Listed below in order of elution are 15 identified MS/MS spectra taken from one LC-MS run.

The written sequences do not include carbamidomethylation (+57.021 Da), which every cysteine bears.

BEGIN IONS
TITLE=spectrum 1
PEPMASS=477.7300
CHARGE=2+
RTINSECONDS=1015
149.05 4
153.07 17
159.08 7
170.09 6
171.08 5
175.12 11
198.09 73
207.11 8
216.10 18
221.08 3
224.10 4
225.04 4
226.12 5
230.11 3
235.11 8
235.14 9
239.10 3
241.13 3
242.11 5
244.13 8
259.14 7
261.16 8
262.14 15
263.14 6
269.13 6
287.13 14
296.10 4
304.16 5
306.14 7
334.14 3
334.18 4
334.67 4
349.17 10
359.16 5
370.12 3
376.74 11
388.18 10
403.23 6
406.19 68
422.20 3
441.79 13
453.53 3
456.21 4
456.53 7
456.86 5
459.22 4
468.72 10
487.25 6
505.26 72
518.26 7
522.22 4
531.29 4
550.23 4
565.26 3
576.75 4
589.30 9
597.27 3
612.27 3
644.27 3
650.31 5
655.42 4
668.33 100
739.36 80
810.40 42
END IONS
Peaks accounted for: 262.14 y2 +DK | 349.17 y3 +S | 406.19 y4 +G | 505.26 y5 +V | 668.33 y6 +Y | 334.67 y6++ | 739.36 y7 +A | 810.40 y8 +A | 216.10 b3 +GSA | 287.13 b4 +A | 244.13 y2-H2O | 388.18 y4-H2O | 487.25 y5-H2O | 650.31 y6-H2O | 198.09 b3-H2O | 269.13 b4-H2O | 259.14 a4 | 468.72 precursor-H2O++ | 159.08 int(SA) | 207.11 int(AY-CO) | 230.11 int(SAA) | 235.11 int(AY) | 235.14 int(YV-CO) | 263.14 int(YV) | 306.14 int(AAY) | 334.18 int(AYV) | 359.16 int(VGSD)
Potential peptides:
#1 GSAAYVGSDK - very strong, 99%
Intensity explained: 76% | Backbone bonds with an ion: 7 of 9 | Protein: NADH:ubiquinone reductase (non-electrogenic) (CHLRE_19g750547v5, A0A2K3CNE3) | Location: 572-581 | Order not shown by the fragments: G1-S2, D9-K10

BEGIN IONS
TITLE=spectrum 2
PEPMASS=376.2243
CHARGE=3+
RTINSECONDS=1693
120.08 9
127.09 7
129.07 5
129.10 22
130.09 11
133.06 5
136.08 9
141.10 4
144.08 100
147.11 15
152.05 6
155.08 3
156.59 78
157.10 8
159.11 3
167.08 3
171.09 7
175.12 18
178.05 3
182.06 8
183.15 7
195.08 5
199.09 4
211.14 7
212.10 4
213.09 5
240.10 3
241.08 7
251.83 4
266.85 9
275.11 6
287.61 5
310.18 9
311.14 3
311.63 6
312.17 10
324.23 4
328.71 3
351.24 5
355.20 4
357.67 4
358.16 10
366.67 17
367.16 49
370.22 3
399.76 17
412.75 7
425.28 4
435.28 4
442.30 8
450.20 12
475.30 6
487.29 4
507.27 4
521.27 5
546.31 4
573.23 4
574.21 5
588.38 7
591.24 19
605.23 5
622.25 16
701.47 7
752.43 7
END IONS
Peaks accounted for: 175.12 y1 +R | 588.38 y5 | 701.47 y6 +L | 351.24 y6++ | 399.76 y7++ +P | 266.85 y7+++ | 311.14 b3-H2O | 521.27 b5-H2O | 370.22 precursor-H2O+++
Potential peptides:
#1 AEQPLVSVKR - strong, 90%
Intensity explained: 11% | Backbone bonds with an ion: 4 of 9 | Protein: Uncharacterized protein (CHLRE_05g239300v5, A0A2K3DT32) | Location: 2-11 | Order not shown by the fragments: A1-Q3, V6-K9

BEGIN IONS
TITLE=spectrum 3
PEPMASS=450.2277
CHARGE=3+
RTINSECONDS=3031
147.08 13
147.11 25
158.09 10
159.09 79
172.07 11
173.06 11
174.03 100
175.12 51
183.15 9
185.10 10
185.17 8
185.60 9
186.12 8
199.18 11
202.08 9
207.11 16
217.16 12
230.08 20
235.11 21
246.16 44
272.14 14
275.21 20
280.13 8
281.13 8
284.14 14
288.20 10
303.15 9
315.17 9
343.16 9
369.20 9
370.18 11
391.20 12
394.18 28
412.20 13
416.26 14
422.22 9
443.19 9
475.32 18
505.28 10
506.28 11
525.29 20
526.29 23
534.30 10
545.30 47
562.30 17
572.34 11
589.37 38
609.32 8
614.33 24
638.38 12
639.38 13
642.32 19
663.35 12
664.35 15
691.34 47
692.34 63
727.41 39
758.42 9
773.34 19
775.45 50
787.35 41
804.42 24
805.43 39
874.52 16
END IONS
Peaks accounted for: 147.11 y1 +K | 275.21 y2 +K | 475.32 y4 +SL | 589.37 y5 +N | 775.45 y6 +W | 874.52 y7 +V | 609.32 y11++ | 572.34 y5-NH3 | 758.42 y6-NH3 | 230.08 int(GDG) | 315.17 int(NSL) | 159.09 imm(W)
Potential peptides:
#1 MGDGNVWNSLKK - very strong, 99%
Intensity explained: 23% | Backbone bonds with an ion: 7 of 11 | Order not shown by the fragments: G2-N5, S9-L10

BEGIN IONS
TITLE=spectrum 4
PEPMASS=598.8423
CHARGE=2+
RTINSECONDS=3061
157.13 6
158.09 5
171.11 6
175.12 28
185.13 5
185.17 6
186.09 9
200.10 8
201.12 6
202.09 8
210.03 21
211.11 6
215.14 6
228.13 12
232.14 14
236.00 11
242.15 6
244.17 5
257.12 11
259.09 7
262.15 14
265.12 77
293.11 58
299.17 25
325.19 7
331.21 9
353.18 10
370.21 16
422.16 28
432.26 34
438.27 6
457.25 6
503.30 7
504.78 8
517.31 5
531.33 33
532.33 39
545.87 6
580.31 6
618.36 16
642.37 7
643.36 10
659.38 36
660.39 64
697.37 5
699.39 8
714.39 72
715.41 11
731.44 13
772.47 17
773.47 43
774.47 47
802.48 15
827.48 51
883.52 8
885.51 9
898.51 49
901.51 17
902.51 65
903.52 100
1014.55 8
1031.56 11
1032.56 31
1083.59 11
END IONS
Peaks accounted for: 175.12 y1 +R | 262.15 y2 +S | 503.30 y5 +GAL | 714.39 y7 +NP | 827.48 y8 +L | 898.51 y9 +A | 1083.59 y11 +GQ | 171.11 b2 +LG | 299.17 b3 +Q | 370.21 b4 +A | 158.09 y1-NH3 | 697.37 y7-NH3 | 504.78 y10-H2O++ | 353.18 b4-NH3 | 580.31 b6-NH3 | 242.15 int(GAL) | 257.12 int(GQA) | 325.19 int(LNP)
Potential peptides:
#1 LGQALNPGALSR - very strong, 98%
Intensity explained: 26% | Backbone bonds with an ion: 8 of 11 | Protein: Cytochrome P450 (CHLRE_17g731750v5, A0A2K3CR11) | Location: 135-146 | Order not shown by the fragments: N6-P7, G8-L10
Probable second peptide in the scan: YEELQVTVGR (2+), giving 232.14 y2 | 293.11 b2 | 331.21 y3 | 422.16 b3 | 432.26 y4 | 531.33 y5 | 659.38 y6 | 772.47 y7 | 901.51 y8

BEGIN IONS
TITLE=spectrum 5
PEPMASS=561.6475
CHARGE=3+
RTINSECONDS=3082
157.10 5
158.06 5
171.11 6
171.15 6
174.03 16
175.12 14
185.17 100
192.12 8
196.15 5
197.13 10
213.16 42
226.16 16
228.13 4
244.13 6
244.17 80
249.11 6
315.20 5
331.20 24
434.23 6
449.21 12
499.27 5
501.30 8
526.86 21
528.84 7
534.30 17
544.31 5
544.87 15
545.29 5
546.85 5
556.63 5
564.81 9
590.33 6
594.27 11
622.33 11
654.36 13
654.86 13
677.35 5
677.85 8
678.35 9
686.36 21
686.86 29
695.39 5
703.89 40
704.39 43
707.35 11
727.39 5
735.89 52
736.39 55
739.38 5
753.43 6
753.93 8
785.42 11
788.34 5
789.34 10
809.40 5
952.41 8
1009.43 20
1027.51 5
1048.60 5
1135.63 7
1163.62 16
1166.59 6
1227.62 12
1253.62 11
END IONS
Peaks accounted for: 244.17 y2 +PK | 331.20 y3 +S | 501.30 y5 +GL | 564.81 y10++ | 622.33 y11++ +D | 686.36 y12++ +Q | 735.89 y13++ +V | 785.42 y14++ +V | 213.16 b2 +LV | 226.16 y2-H2O | 157.10 y3-H2O++ | 590.33 y11-CH4SO++ | 654.36 y12-CH4SO++ | 677.35 y12-H2O++ | 677.85 y12-NH3++ | 703.89 y13-CH4SO++ | 753.43 y14-CH4SO++ | 185.17 a2 | 499.27 int(VQDR) | 654.86 y12-CH4SO++ M+1 | 678.35 y12-NH3++ M+1 | 686.86 y12++ M+1 | 704.39 y13-CH4SO++ M+1 | 736.39 y13++ M+1 | 753.93 y14-CH4SO++ M+1
Potential peptides:
#1 LVVQDRPM[Oxidation]NIGLSPK - very strong, 99%
Intensity explained: 65% | Backbone bonds with an ion: 8 of 14 | Protein: Uncharacterized protein (CHLRE_11g467400v5, A0A2K3D818) | Location: 187-201 | Order not shown by the fragments: R6-I10, G11-L12, P14-K15

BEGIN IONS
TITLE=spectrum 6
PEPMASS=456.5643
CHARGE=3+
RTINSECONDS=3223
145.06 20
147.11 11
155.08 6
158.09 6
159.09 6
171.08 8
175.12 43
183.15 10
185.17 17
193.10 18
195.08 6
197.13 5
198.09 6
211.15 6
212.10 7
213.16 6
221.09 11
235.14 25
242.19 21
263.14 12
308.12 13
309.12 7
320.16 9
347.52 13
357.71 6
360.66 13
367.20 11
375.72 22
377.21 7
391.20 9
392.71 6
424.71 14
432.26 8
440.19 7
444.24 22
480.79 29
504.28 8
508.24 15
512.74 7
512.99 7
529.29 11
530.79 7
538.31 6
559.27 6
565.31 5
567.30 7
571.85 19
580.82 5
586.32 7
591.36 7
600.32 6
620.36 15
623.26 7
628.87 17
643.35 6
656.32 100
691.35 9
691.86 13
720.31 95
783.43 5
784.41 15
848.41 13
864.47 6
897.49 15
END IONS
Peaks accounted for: 175.12 y1 +R | 508.24 y3 +WM[Oxidation] | 623.26 y4 +D | 720.31 y5 +P | 360.66 y5++ | 848.41 y6 +K | 424.71 y6++ | 530.79 y8++ +VL | 145.06 b2 +SG | 308.12 b3 +Y | 158.09 y1-NH3 | 444.24 y3-CH4SO | 559.27 y4-CH4SO | 656.32 y5-CH4SO | 784.41 y6-CH4SO | 392.71 y6-CH4SO++ | 897.49 y7-CH4SO | 320.16 int(GYV) | 159.09 imm(W)
Potential peptides:
#1 SGYVLKPDWM[Oxidation]R - very strong, 98%
Intensity explained: 48% | Backbone bonds with an ion: 7 of 10 | Protein: Phosphoinositide phospholipase C (plc, I6PEB9) | Location: 336-346 | Order not shown by the fragments: S1-G2, V4-L5, W9-M10

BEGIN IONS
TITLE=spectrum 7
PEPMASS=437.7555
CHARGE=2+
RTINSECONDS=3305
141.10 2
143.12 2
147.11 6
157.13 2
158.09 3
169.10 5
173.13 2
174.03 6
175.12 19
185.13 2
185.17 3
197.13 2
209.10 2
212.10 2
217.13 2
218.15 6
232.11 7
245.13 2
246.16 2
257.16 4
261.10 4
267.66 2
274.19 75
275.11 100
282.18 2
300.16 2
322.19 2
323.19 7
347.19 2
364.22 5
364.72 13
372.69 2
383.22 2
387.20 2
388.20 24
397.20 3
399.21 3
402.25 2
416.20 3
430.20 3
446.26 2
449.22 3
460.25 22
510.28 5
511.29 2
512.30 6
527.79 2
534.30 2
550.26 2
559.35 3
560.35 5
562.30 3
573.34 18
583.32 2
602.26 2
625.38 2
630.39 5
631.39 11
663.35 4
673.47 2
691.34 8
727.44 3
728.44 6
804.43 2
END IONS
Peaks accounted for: 147.11 y1 +K | 218.15 y2 +A | 347.19 y3 +E | 446.26 y4 +V | 559.35 y5 +L | 630.39 y6 +A | 727.44 y7 +P | 364.22 y7++ | 245.13 b2 +FP | 217.13 a2
Potential peptides:
#1 FPALVEAK - strong, 90%
Intensity explained: 8% | Backbone bonds with an ion: 7 of 7 | Protein: Uncharacterized protein (CHLRE_16g691450v5, A0A2K3CSK3) | Location: 648-655 | Order not shown by the fragments: none

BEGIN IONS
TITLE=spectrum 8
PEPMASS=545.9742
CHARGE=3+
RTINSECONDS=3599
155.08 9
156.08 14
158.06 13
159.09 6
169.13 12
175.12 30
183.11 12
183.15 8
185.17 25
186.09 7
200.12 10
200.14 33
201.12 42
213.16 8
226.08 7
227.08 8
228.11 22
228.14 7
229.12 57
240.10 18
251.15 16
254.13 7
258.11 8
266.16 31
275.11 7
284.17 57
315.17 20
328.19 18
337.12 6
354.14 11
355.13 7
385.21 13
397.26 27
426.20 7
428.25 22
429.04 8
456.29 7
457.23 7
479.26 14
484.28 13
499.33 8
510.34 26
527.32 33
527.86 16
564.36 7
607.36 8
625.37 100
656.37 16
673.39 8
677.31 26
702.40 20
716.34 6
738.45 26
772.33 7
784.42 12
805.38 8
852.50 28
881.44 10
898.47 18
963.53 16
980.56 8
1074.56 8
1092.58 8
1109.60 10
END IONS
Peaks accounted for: 284.17 y2 +HK | 397.26 y3 +L | 510.34 y4 +I | 625.37 y5 +D | 738.45 y6 +I | 852.50 y7 +N | 980.56 y8 +Q | 1109.60 y9 +E | 200.14 b2 +AK | 315.17 b3 +D | 428.25 b4 +L | 527.32 b5 +V | 656.37 b6 +E | 784.42 b7 +Q | 898.47 b8 +N | 266.16 y2-H2O | 607.36 y5-H2O | 963.53 y8-NH3 | 183.11 b2-NH3 | 881.44 b8-NH3 | 499.33 a5 | 185.17 int(LV-CO) | 201.12 int(DL-CO) | 213.16 int(LV) | 228.14 int(NI) | 229.12 int(DL) | 240.10 int(EQ-H2O) | 251.15 int(LH) | 258.11 int(EQ) | 328.19 int(DLV) | 456.29 int(KDLV) | 457.23 int(DLVE) | 479.26 int(DILH)
Potential peptides:
#1 AKDLVEQNIDILHK - very strong, 99%
Intensity explained: 69% | Backbone bonds with an ion: 11 of 13 | Protein: AAA+ ATPase domain-containing protein (CHLRE_12g485800v5, A8IL08) | Location: 671-684 | Order not shown by the fragments: A1-K2, H13-K14

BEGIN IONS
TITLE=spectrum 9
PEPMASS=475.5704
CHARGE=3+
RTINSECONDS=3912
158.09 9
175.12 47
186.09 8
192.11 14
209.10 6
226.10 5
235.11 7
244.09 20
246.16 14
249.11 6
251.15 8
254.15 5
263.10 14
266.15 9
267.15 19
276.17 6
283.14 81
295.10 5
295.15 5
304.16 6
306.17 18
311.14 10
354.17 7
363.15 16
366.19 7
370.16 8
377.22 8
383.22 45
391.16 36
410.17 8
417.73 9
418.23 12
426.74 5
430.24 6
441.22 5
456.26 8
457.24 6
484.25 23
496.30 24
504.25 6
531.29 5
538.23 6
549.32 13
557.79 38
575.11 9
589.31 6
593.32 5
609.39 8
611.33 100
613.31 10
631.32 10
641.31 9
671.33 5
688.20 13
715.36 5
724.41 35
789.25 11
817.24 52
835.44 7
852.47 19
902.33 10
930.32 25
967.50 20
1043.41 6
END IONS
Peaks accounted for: 175.12 y1 +R | 276.17 y2 +T | 377.22 y3 +T | 611.33 y5 +HP | 306.17 y5++ | 724.41 y6 +I | 852.47 y7 +Q | 426.74 y7++ | 967.50 y8 +D | 484.25 y8++ | 557.79 y9++ +F | 631.32 y10++ +F | 311.14 b2 +YF | 158.09 y1-NH3 | 456.26 y4-H2O | 457.24 y4-NH3 | 593.32 y5-H2O | 835.44 y7-NH3 | 417.73 y7-H2O++ | 418.23 y7-NH3++ | 283.14 a2 | 235.11 int(FD-CO) | 244.09 int(DQ) | 251.15 int(IH) | 263.10 int(FD) | 267.15 int(FF-CO) | 295.15 int(FF) | 391.16 int(FDQ) | 410.17 int(FFD) | 504.25 int(FDQI) | 538.23 int(FFDQ)
Potential peptides:
#1 YFFDQIHPTTR - very strong, 99%
Intensity explained: 61% | Backbone bonds with an ion: 9 of 10 | Protein: Uncharacterized protein (CHLRE_16g680300v5, A8J3V5) | Location: 309-319 | Order not shown by the fragments: H7-P8

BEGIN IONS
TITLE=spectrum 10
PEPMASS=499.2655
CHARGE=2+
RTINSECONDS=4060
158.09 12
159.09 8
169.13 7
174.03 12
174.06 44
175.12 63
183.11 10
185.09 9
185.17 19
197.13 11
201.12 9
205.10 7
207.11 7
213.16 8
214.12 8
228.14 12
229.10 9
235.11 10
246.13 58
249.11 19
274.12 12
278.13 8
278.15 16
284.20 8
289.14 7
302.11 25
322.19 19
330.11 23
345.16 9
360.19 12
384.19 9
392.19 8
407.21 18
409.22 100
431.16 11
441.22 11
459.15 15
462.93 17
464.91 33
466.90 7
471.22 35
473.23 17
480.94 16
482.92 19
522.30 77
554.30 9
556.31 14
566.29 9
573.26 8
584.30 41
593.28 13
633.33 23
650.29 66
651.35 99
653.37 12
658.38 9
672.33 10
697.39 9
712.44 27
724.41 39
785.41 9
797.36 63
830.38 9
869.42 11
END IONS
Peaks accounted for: 278.15 y2 +MK | 441.22 y3 +Y | 554.30 y4 +L | 653.37 y5 +V | 724.41 y6 +A | 274.12 b2 +CL | 345.16 b3 +A | 246.13 a2
Potential peptides:
#1 CLAVLYMK - strong, 90%
Intensity explained: 12% | Backbone bonds with an ion: 5 of 7 | Protein: Uncharacterized protein (CHLRE_03g154950v5, A8J7L6) | Location: 40-47 | Order not shown by the fragments: C1-L2, M7-K8

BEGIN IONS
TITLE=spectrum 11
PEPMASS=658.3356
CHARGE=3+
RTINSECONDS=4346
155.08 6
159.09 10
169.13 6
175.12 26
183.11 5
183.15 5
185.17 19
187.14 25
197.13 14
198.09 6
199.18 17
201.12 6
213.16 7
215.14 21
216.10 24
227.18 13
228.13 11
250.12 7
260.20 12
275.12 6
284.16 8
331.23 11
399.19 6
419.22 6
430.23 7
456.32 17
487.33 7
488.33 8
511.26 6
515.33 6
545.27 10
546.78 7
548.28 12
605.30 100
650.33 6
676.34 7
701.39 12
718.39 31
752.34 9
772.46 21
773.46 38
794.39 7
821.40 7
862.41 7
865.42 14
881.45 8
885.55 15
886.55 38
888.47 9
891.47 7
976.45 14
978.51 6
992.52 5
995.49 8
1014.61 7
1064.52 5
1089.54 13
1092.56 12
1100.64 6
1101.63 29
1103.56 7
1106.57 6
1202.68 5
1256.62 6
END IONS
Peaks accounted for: 175.12 y1 +R | 548.28 y5 | 605.30 y6 +G | 718.39 y7 +I | 881.45 y8 +Y | 995.49 y9 +N | 752.34 b7 | 865.42 b8 +L | 978.51 b9 +L | 1092.56 b10 +N | 546.78 b10++ | 676.34 b12-NH3++ | 198.09 int(GGT-H2O) | 216.10 int(GGT) | 228.13 int(IGG)
Potential peptides:
#1 APEGHM[Oxidation]LLLNYIGGTTNR - strong, 90%
Intensity explained: 34% | Backbone bonds with an ion: 8 of 17 | Protein: Protoporphyrinogen oxidase (Ppx1, Q9T0P9) | Location: 441-458 | Order not shown by the fragments: A1-L7, G14-N17

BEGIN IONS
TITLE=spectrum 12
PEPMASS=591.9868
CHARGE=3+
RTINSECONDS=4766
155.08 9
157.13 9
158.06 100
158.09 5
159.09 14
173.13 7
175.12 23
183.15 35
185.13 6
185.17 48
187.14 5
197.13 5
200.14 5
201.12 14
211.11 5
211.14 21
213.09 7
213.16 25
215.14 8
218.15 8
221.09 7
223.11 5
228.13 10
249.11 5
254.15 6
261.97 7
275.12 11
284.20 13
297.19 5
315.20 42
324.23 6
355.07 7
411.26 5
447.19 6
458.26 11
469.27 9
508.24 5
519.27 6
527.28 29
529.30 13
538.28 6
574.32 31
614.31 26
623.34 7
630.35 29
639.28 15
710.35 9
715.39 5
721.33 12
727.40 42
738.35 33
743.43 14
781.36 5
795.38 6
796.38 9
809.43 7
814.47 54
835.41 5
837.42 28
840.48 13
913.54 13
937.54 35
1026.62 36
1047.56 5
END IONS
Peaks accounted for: 218.15 y2 +AK | 315.20 y3 +P | 527.28 y5 +PD | 614.31 y6 +S | 727.40 y7 +L | 840.48 y8 +I | 937.54 y9 +P | 469.27 y9++ | 508.24 b4 | 639.28 b5 +M | 738.35 b6 +V | 837.42 b7 +V | 1047.56 b9 +PI | 200.14 y2-H2O | 201.12 y2-NH3 | 297.19 y3-H2O | 721.33 b6-NH3 | 710.35 a6 | 809.43 a7 | 324.23 int(PIL) | 411.26 int(PILS) | 447.19 int(SEMV) | 623.34 int(PILSPD)
Potential peptides:
#1 KYSEMVVPILSPDPAK - very strong, 99%
Intensity explained: 36% | Backbone bonds with an ion: 10 of 15 | Protein: Cytochrome f (petA, P23577) | Location: 153-168 | Order not shown by the fragments: K1-E4, P12-D13, A15-K16

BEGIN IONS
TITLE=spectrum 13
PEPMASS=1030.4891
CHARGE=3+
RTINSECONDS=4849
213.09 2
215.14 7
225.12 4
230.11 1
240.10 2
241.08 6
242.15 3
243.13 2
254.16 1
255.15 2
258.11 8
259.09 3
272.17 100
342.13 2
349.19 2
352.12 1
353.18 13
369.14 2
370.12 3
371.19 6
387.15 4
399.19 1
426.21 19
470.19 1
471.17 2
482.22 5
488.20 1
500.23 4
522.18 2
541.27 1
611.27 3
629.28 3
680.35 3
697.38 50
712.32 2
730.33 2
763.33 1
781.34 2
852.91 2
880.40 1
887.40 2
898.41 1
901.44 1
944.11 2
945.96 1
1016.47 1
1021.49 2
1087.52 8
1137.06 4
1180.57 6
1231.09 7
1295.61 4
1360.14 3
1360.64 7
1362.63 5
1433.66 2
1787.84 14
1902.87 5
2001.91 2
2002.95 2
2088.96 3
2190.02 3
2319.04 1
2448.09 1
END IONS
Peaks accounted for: 272.17 y2 +PR | 697.38 y6 | 349.19 y6++ | 852.91 y16++ | 945.96 y18++ +SV | 1087.52 y21++ +DPA | 1137.06 y22++ +V | 1180.57 y23++ +S | 1231.09 y24++ +T | 1295.61 y25++ +E | 1360.14 y26++ +E | 243.13 b2 +EL | 371.19 b3 +Q | 500.23 b4 +E | 629.28 b5 +E | 730.33 b6 +T | 254.16 y2-H2O | 255.15 y2-NH3 | 680.35 y6-NH3 | 1021.49 y20-NH3++ | 225.12 b2-H2O | 353.18 b3-H2O | 482.22 b4-H2O | 611.27 b5-H2O | 712.32 b6-H2O | 898.41 b8-H2O | 215.14 a2 | 213.09 int(DP) | 230.11 int(TQ) | 240.10 int(QE-H2O) | 241.08 int(EE-H2O) | 242.15 int(LQ) | 258.11 int(QE) | 259.09 int(EE) | 369.14 int(QEE-H2O) | 387.15 int(QEE) | 399.19 int(SVDP) | 426.21 int(DPGR) | 488.20 int(QEET) | 1360.64 y26++ M+1
Potential peptides:
#1 ELQEETSVDPASVSMTQVGAFADPGRDPR - strong, 90%
Intensity explained: 83% | Backbone bonds with an ion: 11 of 28 | Protein: Uncharacterized protein (CHLRE_03g189500v5, A8IRT8) | Location: 104-132 | Order not shown by the fragments: E1-L2, D9-A11, S12-V13, S14-D23, P24-D27, P28-R29

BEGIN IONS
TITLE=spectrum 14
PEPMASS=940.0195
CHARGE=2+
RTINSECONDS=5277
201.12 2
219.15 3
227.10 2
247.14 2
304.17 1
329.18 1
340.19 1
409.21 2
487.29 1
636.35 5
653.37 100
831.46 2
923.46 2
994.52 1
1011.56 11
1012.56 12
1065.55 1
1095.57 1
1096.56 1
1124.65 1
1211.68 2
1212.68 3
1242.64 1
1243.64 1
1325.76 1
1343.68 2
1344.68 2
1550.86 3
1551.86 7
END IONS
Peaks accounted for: 1011.56 y9 | 1124.65 y10 +I | 1211.68 y11 +S | 1550.86 y14 +PEL | 201.12 b2 +TV | 329.18 b3 +Q | 409.21 b4-NH3 | 1012.56 y9 M+1 | 1212.68 y11 M+1
Potential peptides:
#1 TVQPELSIPAALNQEIR - strong, 90%
Intensity explained: 21% | Backbone bonds with an ion: 5 of 16 | Order not shown by the fragments: T1-V2, P4-L6, P9-R17

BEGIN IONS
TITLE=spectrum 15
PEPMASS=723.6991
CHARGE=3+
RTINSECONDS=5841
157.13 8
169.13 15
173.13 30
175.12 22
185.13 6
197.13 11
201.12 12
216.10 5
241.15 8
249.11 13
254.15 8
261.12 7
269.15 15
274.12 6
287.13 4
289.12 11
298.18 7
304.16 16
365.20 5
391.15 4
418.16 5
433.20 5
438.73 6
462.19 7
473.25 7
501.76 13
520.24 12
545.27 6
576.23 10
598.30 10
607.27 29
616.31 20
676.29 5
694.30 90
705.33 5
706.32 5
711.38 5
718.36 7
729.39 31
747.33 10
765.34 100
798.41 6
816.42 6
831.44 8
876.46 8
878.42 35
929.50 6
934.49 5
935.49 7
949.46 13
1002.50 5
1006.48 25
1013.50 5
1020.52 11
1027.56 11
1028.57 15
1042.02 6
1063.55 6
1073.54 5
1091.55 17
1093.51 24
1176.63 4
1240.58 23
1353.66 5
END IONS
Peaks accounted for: 175.12 y1 +R | 304.16 y2 +E | 433.20 y3 +E | 520.24 y4 +S | 607.27 y5 +S | 694.30 y6 +S | 765.34 y7 +A | 878.42 y8 +L | 949.46 y9 +A | 1006.48 y10 +G | 1093.51 y11 +S | 1240.58 y12 +F | 1353.66 y13 +I | 201.12 b2 +SL | 298.18 b3 +P | 816.42 b9 | 929.50 b10 +I | 287.13 y2-NH3 | 676.29 y6-H2O | 747.33 y7-H2O | 798.41 b9-H2O | 173.13 a2 | 157.13 int(AI-CO) | 169.13 int(PV-CO) | 185.13 int(AI) | 197.13 int(PV) | 216.10 int(GSA) | 254.15 int(PVG) | 391.15 int(SSSE) | 545.27 int(PVGFGS)
Potential peptides:
#1 SLPVGFGSAIFSGALASSSEER - very strong, 98%
Intensity explained: 64% | Backbone bonds with an ion: 15 of 21 | Protein: Letm1 RBD domain-containing protein (CHLRE_12g538700v5, A8IVB2) | Location: 259-280 | Order not shown by the fragments: S1-L2, V4-A9

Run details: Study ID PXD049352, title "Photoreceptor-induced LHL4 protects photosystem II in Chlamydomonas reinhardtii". The origin of the sample is Chlamydomonas reinhardtii. The digesting enzyme was trypsin. Which instrument? Orbitrap Exploris 480.